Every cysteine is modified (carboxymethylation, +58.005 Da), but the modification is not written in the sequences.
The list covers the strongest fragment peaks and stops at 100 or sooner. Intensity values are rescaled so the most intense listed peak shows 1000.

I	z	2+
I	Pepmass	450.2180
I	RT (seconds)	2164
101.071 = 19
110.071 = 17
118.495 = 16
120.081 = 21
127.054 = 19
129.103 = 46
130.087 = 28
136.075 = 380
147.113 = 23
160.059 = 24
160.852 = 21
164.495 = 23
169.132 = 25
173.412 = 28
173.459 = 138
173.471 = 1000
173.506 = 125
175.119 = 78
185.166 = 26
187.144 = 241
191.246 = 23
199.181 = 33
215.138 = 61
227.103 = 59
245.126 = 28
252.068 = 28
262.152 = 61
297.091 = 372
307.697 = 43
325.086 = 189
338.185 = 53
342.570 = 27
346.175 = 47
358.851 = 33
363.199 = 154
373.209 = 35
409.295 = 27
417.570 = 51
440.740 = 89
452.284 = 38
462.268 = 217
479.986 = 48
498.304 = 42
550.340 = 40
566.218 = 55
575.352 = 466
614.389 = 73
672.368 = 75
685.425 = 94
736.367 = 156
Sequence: YCLVTSR
Probability correct: 99%
Elemental formula: C38H62N10O13S; Error: -0.5 ppm; Bonds covered: 6 of 6; Residues whose order the peaks leave open: none
Marked peaks: 175.12 [y1] | 262.15 [y2] | 363.20 [y3] | 462.27 [y4] | 575.35 [y5] | 736.37 [y6] | 325.09 [b2] | 245.13 [y2-NH3] | 346.18 [y3-NH3] | 297.09 [a2] | 136.08 [imm Y]

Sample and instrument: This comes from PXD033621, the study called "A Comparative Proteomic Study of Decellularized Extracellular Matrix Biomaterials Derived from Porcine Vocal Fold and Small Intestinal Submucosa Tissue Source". The sample is from Sus scrofa. Sample details: material: vocal fold; treatment: native (not decellularized). Proteins were subjected to digestion with trypsin. Acquisition instrument: Orbitrap Fusion.